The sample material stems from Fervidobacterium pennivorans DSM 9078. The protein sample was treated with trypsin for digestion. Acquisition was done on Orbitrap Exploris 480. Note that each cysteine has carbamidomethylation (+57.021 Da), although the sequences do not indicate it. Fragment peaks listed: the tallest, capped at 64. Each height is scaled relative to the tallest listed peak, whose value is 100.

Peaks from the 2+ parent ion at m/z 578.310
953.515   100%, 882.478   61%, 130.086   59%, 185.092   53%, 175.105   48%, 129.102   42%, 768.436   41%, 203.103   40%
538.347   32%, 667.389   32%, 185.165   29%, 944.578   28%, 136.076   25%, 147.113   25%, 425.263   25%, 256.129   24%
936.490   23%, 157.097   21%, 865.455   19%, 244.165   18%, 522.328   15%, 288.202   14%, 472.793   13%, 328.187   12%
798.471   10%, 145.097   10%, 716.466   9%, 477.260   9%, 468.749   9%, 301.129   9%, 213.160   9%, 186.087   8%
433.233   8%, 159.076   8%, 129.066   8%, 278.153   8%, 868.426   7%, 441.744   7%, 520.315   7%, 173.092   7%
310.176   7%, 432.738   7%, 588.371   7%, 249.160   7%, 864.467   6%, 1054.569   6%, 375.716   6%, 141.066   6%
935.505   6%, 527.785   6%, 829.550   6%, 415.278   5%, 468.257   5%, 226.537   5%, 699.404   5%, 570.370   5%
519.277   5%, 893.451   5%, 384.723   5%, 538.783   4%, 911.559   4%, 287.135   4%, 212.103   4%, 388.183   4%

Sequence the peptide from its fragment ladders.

The precursor is at m/z 578.310, its charge is 2+, and its neutral mass is 1154.605 Da.

y ladder, starting at 19.018 for water plus a proton, read from the C-terminus:
y2 288.202: +269.184 = a gap consistent with L/I + R
y3 425.263: +137.061 = H
y4 538.347: +113.084 = L/I
y5 667.389: +129.042 = E
y6 768.436: +101.047 = T
y7 882.478: +114.042 = N
y8 953.515: +71.037 = A
y9 1054.569: +101.054 = T
Remaining mass between the last y ion and MH+: 101.04 = T

Starting from a proton (1.007), the b series reads from the N-terminus:
b2 203.103: +202.096 = a gap consistent with A + M, or T + T
b4 388.183: +185.080 = a gap consistent with A + N, or G + Q
b? 868.426: +480.243 = residues left unassigned
From the last b ion to the whole peptide (MH+ - H2O): 269.18 = a gap consistent with L/I + R

The steps fix TTANTELH{269.184}, where a mass stands for residues that they leave open. L stands for leucine or isoleucine, which have the same mass.

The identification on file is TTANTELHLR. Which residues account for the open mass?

- LR: calculated 269.185, observed 269.184
The whole peptide comes to 1154.604 Da, against 1154.605 measured.

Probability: 99%
Labelled peaks:
| m/z | ion |
|---|---|
| 145.097 | int. TA-CO |
| 173.092 | int. TA |
| 175.105 | a2 |
| 185.092 | b2-H2O |
| 186.087 | int. AN |
| 203.103 | b2 |
| 256.129 | b3-H2O |
| 287.135 | int. TAN |
| 288.202 | y2 |
| 375.716 | y6-H2O(2+) |
| 384.723 | y6(2+) |
| 388.183 | b4 |
| 425.263 | y3 |
| 432.738 | y7-H2O(2+) |
| 433.233 | y7-NH3(2+) |
| 441.744 | y7(2+) |
| 468.257 | y8-H2O(2+) |
| 468.749 | y8-NH3(2+) |
| 477.260 | y8(2+) |
| 519.277 | y9-NH3(2+) |
| 527.785 | y9(2+) |
| 538.347 | y4 |
| 667.389 | y5 |
| 768.436 | y6 |
| 864.467 | y7-H2O |
| 865.455 | y7-NH3 |
| 868.426 | b8 |
| 882.478 | y7 |
| 935.505 | y8-H2O |
| 936.490 | y8-NH3 |
| 953.515 | y8 |
| 1054.569 | y9 |
Probably co-isolated: IVDIKKDVVK (2+, m/z 578.87): y1 147.113, b2 213.160, b3 328.187, y5 588.371, y6 716.466, y7 829.550, b8 911.559, y8 944.578